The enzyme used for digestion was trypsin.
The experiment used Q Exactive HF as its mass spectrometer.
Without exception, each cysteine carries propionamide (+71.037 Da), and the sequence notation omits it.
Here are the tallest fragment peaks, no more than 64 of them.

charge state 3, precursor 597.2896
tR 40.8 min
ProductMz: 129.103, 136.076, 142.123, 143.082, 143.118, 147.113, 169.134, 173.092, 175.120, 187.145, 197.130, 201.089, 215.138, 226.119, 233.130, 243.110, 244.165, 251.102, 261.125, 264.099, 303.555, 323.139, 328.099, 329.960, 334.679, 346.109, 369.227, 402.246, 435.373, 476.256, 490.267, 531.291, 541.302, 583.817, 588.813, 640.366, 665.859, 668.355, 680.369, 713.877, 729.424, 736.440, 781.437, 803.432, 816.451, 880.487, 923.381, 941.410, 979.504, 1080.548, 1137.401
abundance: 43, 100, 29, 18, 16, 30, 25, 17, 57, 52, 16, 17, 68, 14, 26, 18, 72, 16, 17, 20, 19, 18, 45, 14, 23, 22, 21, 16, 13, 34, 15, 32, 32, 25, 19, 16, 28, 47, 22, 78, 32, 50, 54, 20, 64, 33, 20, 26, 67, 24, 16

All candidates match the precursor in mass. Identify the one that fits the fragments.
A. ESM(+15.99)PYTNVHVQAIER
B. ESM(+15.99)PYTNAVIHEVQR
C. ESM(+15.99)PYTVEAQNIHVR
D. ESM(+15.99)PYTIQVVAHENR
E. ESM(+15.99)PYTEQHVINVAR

B, ESM(+15.99)PYTNAVIHEVQR.

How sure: 99%
Marked peaks: 136.076: imm(Y), 713.877: y12^2, 175.120: y1, 781.437: y6, 668.355: y5, 476.256: y12^3, 880.487: y7, 531.291: y4, 583.817: y10^2, 334.679: y5^2, 346.109: b3-18, 402.246: y3
Looks chimeric with: AGNFYVPAEPK, 2+, precursor 596.80. Ions: 147.113: y1, 243.110: b3, 244.165: y2, 541.302: y5, 640.366: y6, 803.432: y7